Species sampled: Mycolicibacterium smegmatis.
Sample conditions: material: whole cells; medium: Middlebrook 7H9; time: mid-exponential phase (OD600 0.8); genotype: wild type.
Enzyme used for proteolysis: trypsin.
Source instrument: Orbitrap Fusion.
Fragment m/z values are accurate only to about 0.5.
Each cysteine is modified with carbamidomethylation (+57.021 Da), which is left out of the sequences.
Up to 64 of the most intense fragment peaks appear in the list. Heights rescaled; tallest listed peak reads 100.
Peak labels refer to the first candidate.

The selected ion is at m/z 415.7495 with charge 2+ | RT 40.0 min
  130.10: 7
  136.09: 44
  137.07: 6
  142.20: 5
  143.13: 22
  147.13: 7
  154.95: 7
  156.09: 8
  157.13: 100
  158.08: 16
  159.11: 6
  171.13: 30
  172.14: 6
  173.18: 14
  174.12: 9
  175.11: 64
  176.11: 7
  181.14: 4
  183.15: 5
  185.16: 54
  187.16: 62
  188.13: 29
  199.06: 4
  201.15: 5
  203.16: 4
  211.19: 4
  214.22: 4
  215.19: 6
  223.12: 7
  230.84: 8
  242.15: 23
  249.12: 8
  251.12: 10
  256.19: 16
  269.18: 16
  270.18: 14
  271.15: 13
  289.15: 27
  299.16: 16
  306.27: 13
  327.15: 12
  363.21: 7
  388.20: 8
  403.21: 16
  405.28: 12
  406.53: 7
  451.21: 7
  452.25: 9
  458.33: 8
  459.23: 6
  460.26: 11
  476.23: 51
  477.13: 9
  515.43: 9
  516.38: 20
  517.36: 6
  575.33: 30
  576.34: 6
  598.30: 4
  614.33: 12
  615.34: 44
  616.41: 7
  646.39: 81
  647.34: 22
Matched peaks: 157.13 a2; 175.11 y1; 185.16 b2; 256.19 b3; 289.15 y2-NH3; 306.27 y2; 388.20 y3-NH3; 405.28 y3; 476.23 y4; 477.13 y4 13C; 575.33 y5; 576.34 y5 13C; 646.39 y6; 647.34 y6 13C
Likeliest peptide: ALAVAVMR
Probability: 99%
Modifications: none
Chemical formula: C36H67N11O9S
Mass error: +0.1 ppm
Intensity explained: 44%
Bond coverage: 6 of 7
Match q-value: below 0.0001
From protein: Iron-dependent repressor IdeR (ideR, I7G7B5)
Residues: 70-77
Taxon: Mycolicibacterium smegmatis
Neutral mass: 829.484 Da
Residues the ladder does not order: A1-L2